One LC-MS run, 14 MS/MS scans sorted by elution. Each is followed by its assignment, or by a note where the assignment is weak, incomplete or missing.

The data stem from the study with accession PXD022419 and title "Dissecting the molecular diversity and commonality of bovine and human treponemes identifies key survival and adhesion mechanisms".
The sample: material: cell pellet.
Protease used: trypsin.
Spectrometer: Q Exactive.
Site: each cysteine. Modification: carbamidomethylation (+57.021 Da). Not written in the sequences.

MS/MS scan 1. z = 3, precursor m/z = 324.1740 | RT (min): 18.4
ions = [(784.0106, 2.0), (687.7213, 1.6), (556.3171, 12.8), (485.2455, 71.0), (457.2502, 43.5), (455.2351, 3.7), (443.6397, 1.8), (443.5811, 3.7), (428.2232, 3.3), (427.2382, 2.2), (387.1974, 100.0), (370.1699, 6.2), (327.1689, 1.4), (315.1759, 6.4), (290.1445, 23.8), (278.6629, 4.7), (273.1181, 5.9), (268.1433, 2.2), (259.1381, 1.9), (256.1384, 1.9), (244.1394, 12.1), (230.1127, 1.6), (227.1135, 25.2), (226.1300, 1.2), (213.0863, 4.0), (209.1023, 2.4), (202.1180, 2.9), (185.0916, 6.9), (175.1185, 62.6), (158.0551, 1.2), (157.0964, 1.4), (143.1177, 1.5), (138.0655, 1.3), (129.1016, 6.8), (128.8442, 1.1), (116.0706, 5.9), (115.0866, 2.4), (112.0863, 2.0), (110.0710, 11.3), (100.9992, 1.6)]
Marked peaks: none
Best candidate: no peptide assigned
Precursor neutral mass: 969.500 Da

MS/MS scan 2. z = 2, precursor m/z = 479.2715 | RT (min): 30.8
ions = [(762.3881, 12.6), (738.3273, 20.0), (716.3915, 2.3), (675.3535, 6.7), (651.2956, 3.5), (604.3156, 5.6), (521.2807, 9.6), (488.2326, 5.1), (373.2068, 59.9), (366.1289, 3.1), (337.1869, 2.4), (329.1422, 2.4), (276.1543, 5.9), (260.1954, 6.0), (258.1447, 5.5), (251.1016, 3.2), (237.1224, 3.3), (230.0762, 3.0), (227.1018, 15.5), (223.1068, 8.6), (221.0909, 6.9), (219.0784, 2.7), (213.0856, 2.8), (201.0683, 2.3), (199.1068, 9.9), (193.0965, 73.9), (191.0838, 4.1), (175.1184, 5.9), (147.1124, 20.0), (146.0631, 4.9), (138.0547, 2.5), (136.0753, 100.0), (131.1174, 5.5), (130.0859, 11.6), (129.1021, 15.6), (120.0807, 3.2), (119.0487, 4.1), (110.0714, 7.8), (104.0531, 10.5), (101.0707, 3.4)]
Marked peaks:
m/z 101.07: imm Q
m/z 129.10: y1-H2O
m/z 130.09: y1-NH3
m/z 147.11: y1
m/z 260.20: y2
m/z 716.39: y6
Best candidate: LQNDVQLK (50%) or none of these (50%)
Precursor neutral mass: 956.528 Da
Likely also present: GYSYDPEK, charge 2, m/z 479.71; its peaks: b2 221.09, y2 276.15, y3 373.21, y4 488.23, y5 651.30, y6 738.33

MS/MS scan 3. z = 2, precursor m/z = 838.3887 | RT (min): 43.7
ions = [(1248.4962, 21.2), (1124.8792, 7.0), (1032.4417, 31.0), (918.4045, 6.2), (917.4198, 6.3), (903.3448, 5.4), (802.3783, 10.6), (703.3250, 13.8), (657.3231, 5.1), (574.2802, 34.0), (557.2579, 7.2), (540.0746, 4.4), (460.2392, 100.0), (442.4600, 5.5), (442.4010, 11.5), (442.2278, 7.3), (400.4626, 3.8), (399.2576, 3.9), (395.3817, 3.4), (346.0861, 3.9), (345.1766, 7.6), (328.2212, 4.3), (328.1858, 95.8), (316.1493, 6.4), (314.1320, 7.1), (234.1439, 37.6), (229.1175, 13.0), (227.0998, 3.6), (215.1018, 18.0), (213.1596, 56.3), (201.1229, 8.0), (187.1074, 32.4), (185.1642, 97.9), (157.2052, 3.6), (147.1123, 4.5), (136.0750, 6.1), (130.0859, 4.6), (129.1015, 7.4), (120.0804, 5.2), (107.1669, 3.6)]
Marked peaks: none
Best candidate: unidentified
Precursor neutral mass: 1674.763 Da
A peptide near this m/z would explain some peaks: VLDVTDDDVENPESK, charge 2, m/z 837.89; its peaks: y1 147.11, b2 213.16, y2 234.14, b3 328.19, y4 460.24, y5 574.28, y6 703.33, y8 917.42, y9 1032.44

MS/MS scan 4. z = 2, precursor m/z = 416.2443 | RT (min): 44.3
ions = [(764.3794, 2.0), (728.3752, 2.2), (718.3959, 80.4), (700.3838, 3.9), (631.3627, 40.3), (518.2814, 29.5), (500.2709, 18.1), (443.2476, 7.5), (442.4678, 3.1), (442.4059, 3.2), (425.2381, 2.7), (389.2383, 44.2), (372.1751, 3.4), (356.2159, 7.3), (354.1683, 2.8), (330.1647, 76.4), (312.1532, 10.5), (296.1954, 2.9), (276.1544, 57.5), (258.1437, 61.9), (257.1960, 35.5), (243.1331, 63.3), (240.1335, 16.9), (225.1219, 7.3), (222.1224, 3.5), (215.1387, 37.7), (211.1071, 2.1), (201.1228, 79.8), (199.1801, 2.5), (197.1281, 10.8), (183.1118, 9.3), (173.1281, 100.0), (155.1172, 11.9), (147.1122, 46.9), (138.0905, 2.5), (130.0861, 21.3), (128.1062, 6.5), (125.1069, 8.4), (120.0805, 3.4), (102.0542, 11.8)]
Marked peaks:
m/z 102.05: imm E
m/z 130.09: y1-NH3
m/z 147.11: y1
m/z 173.13: a2
m/z 183.11: b2-H2O
m/z 201.12: b2
m/z 215.14: LE-CO internal
m/z 225.12: LE-H2O internal
m/z 243.13: LE internal
m/z 258.14: y2-H2O
m/z 276.15: y2
m/z 296.20: b3-H2O
m/z 312.15: SLE-H2O internal
m/z 330.16: SLE internal
m/z 356.22: LEI internal
m/z 372.18: EIE internal
m/z 389.24: y3
m/z 425.24: b4-H2O
m/z 443.25: b4
m/z 500.27: y4-H2O
m/z 518.28: y4
m/z 631.36: y5
m/z 700.38: y6-H2O
m/z 718.40: y6
Best candidate: ISLEIEK (95%)
PTMs: none | Calculated mass: 830.4749 Da | Precursor neutral mass: 830.474 Da

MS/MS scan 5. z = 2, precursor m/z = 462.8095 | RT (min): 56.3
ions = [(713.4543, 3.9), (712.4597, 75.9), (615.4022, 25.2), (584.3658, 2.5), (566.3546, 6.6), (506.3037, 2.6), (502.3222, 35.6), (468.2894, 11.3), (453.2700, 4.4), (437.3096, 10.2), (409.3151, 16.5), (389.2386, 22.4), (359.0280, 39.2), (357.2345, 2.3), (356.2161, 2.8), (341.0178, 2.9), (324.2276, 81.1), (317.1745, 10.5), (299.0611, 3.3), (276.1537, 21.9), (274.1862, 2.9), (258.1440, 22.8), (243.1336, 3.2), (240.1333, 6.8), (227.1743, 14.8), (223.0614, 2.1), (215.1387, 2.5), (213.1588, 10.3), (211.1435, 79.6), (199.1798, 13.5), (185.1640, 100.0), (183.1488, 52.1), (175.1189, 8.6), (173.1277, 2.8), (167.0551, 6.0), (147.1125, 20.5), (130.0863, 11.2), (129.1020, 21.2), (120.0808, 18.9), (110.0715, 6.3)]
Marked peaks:
m/z 129.10: y1-H2O
m/z 130.09: y1-NH3
m/z 147.11: y1
m/z 183.15: IP-CO internal
m/z 185.16: a2
m/z 199.18: LL-CO internal
m/z 211.14: IP internal
m/z 213.16: b2
m/z 215.14: IE-CO internal
m/z 227.17: LL internal
m/z 243.13: IE internal
m/z 258.14: y2-H2O
m/z 276.15: y2
m/z 324.23: IPL internal
m/z 356.22: LIE internal
m/z 389.24: y3
m/z 437.31: IPLL internal
m/z 502.32: y4
m/z 566.35: PLLIE internal
m/z 615.40: y5
m/z 712.46: y6
Best candidate: VIPLLIEK (98%)
PTMs: none | Calculated mass: 923.6056 Da | Protein match: Molybdopterin molybdenumtransferase (HMPREF9195_00630, A0AA87TFV8) | Precursor neutral mass: 923.604 Da

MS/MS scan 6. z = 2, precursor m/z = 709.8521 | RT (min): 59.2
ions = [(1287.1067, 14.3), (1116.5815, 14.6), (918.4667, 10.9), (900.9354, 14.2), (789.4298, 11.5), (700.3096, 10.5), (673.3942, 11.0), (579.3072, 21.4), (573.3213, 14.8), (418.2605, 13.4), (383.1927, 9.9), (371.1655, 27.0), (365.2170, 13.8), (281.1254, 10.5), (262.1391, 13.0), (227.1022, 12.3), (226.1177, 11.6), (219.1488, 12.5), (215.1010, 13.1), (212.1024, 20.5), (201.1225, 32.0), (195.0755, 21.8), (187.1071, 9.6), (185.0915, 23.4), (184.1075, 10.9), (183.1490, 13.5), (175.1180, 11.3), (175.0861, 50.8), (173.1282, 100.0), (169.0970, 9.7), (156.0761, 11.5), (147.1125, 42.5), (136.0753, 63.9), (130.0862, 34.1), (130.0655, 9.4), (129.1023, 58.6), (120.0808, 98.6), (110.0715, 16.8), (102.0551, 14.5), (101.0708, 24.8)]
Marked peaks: none
Best candidate: not identified
Precursor neutral mass: 1417.690 Da

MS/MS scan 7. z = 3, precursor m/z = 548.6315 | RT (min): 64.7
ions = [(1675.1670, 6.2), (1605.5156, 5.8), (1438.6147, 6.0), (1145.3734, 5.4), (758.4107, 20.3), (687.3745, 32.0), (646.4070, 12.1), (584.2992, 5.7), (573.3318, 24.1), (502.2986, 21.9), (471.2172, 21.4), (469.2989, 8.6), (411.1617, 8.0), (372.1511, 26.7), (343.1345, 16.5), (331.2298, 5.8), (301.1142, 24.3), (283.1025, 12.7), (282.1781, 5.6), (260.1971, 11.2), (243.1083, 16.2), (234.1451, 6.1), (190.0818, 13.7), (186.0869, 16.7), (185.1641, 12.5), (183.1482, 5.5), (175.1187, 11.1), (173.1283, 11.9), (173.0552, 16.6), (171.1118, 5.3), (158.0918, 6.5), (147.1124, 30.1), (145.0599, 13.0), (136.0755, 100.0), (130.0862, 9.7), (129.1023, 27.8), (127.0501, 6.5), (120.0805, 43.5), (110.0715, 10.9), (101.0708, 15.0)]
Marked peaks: none
Best candidate: no confident match
Precursor neutral mass: 1642.873 Da
A peptide near this m/z would explain some peaks: DGQAVITSLANAGNALK, charge 3, m/z 548.30; its peaks: y1 147.11, b2 173.06, y2 260.20, b3 301.11, b4 372.15, b5 471.22, y5 502.30, y6 573.33, y7 687.37, y8 758.41

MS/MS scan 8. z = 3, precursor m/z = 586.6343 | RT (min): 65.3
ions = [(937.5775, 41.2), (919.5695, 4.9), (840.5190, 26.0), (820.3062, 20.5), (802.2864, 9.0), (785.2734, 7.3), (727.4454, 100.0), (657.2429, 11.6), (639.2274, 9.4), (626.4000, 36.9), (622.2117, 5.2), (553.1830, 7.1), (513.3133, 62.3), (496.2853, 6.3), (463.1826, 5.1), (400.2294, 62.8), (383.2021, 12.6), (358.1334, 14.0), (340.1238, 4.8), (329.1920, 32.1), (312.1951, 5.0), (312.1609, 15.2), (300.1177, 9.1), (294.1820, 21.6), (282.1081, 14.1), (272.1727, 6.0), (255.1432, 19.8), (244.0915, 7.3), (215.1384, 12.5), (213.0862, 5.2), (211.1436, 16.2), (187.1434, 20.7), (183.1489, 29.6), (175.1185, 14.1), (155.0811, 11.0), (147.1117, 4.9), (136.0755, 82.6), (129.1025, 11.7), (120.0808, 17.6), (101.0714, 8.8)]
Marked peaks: none
Best candidate: unknown
Precursor neutral mass: 1756.881 Da
A peptide near this m/z would explain some peaks: QDNPDSYPLTILAGPR, charge 3, m/z 586.30; its peaks: y1 175.12, b2 244.09, y2 272.17, y3 329.19, b3 358.13, y4 400.23, y5 513.31, y6 626.40, b6 657.24, y7 727.45, b7 820.31, y9 937.58

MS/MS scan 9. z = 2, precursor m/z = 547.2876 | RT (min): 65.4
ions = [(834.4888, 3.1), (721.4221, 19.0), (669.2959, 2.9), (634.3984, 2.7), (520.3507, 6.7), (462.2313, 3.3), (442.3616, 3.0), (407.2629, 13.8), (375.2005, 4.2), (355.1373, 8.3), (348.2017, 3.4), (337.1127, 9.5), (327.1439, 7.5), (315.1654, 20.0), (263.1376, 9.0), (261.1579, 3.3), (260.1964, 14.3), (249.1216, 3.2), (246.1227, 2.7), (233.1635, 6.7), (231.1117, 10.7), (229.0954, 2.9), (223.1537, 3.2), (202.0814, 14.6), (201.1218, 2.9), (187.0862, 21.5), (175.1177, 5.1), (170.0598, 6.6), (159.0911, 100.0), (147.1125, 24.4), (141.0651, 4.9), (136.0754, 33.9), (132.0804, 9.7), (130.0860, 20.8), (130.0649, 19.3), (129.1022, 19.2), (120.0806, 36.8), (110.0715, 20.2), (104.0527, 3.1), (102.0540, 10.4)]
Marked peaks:
m/z 102.05: a1
m/z 120.08: imm F
m/z 129.10: y1-H2O
m/z 130.09: y1-NH3
m/z 147.11: y1
m/z 159.09: imm W
m/z 202.08: SN internal
m/z 233.16: LF-CO internal
m/z 260.20: y2
m/z 261.16: LF internal
m/z 315.17: SNL internal
m/z 355.14: b3-H2O
m/z 375.20: NLF internal
m/z 407.26: y3
m/z 462.23: SNLF internal
m/z 520.35: y4
m/z 634.40: y5
m/z 669.30: b6-H2O
m/z 721.42: y6
Best candidate: EGWSNLFLK (98%)
PTMs: none | Calculated mass: 1092.5604 Da | Protein match: AB hydrolase-1 domain-containing protein (HMPREF9195_00587, A0AA87TFS0) | Precursor neutral mass: 1092.561 Da

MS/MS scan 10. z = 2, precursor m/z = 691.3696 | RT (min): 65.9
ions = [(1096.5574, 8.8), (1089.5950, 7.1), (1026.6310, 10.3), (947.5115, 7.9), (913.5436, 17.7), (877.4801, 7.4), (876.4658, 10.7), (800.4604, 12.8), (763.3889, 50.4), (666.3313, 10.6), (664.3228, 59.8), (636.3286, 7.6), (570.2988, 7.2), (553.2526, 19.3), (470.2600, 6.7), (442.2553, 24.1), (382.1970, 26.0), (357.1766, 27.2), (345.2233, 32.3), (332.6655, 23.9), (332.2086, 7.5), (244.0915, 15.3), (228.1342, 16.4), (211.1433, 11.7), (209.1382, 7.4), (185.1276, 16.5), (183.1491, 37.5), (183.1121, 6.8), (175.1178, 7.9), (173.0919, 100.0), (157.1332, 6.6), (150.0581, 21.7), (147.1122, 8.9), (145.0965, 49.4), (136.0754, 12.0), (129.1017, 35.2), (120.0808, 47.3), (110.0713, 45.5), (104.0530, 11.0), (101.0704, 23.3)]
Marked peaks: none
Best candidate: no reliable match
Precursor neutral mass: 1380.725 Da

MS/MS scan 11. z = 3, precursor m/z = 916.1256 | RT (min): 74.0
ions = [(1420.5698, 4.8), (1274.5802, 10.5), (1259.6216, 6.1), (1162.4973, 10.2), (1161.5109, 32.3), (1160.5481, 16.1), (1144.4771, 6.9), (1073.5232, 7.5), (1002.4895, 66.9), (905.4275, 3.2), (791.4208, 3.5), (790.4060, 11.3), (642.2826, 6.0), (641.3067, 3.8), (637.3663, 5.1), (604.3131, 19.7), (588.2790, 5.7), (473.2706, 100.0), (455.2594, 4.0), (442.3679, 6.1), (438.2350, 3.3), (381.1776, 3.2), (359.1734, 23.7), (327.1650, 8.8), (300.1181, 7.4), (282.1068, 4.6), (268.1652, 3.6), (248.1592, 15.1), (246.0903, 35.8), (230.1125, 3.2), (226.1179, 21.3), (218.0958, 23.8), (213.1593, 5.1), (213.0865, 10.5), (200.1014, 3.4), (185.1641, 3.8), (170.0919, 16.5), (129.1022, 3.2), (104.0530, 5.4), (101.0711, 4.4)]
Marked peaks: none
Best candidate: none found
Precursor neutral mass: 2745.355 Da
A peptide near this m/z would explain some peaks: NMITGAAQMDGAILVVSAPDSVMPQTK, charge 3, m/z 915.79; its peaks: b2 246.09, y2 248.16, b3 359.17, y4 473.27, b6 588.28, y5 604.31, y9 1002.49, y10 1073.52, y12 1259.62, b13 1274.58

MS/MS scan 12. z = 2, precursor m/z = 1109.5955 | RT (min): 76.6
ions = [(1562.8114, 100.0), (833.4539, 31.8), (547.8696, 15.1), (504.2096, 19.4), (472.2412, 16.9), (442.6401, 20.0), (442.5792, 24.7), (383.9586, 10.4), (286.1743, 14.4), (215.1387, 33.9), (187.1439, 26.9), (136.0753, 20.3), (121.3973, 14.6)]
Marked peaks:
m/z 136.08: imm Y
m/z 187.14: a2
m/z 215.14: b2
m/z 286.17: b3
m/z 472.24: b5
m/z 504.21: PNEY internal
m/z 833.45: y7
m/z 1562.81: y13
Best candidate: TLAADIAPNEYIIPTAFIER (85%) or none of these (15%)
PTMs: none | Calculated mass: 2217.1681 Da | Protein match: RNA polymerase sigma-54 factor (HMPREF9195_00976, A0AA87NQW6) | Precursor neutral mass: 2217.176 Da

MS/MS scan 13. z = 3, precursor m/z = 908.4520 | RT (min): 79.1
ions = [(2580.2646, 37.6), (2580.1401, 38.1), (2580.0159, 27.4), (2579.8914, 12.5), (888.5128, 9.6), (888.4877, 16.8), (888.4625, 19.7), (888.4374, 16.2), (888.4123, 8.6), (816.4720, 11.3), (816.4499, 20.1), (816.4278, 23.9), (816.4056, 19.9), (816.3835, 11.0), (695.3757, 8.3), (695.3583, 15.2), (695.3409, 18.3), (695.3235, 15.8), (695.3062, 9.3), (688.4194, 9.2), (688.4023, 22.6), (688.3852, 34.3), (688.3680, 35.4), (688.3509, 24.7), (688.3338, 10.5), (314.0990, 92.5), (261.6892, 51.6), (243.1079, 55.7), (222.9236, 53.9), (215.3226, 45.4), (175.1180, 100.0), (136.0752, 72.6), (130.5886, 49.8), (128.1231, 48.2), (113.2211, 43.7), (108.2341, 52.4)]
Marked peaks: none
Best candidate: none found
Precursor neutral mass: 2722.334 Da

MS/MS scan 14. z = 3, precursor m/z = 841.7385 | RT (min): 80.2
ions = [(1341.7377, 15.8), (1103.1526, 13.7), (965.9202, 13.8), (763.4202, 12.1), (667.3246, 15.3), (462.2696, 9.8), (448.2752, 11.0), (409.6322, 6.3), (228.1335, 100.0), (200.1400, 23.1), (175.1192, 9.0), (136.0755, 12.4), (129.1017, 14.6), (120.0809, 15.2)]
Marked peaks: none
Best candidate: no confident match
Precursor neutral mass: 2522.194 Da